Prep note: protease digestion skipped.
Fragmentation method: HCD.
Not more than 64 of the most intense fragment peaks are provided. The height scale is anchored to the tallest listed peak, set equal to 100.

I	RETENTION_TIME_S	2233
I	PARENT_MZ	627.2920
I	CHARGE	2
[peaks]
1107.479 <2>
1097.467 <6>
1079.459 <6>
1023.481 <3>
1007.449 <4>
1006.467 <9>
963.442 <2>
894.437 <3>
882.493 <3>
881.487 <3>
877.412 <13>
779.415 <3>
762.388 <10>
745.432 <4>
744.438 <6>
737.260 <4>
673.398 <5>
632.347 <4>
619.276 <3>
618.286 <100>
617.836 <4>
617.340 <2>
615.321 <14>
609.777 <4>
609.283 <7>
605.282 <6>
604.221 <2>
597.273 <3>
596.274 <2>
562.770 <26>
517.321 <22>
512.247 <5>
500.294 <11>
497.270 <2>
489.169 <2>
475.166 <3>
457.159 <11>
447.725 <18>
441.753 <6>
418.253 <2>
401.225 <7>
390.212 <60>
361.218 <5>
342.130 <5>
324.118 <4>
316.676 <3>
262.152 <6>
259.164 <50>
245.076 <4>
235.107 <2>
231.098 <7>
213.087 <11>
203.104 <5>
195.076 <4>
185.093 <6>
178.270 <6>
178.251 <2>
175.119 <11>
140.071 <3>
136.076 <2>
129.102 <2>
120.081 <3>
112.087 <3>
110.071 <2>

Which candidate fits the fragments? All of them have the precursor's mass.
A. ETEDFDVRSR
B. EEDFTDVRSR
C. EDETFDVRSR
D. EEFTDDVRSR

Choice A (ETEDFDVRSR). Matches among the b and y ions: 17 for A, 9 for B, 13 for C and 9 for D.

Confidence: 0.99
Peak annotations: 618.286 [precursor-H2O^2+], 390.212 [y6^2+], 562.770 [y9^2+], 517.321 [y4], 447.725 [y7^2+], 615.321 [y5-NH3], 877.412 [y7-NH3], 500.294 [y4-NH3], 175.119 [y1], 213.087 [b2-H2O], 457.159 [b4-H2O], 762.388 [y6-NH3], 1006.467 [y8-NH3], 401.225 [y3-NH3], 231.098 [b2], 262.152 [y2], 1079.459 [b9], 203.104 [a2], 512.247 [y8^2+], 342.130 [b3-H2O], 245.076 [internal-ED], 737.260 [b6], 632.347 [y5], 1023.481 [y8], 779.415 [y6], 894.437 [y7], 120.081 [imm. F], 475.166 [b4], 316.676 [y5^2+], 112.087 [imm. R-NH3], 604.221 [b5-H2O], 418.253 [y3]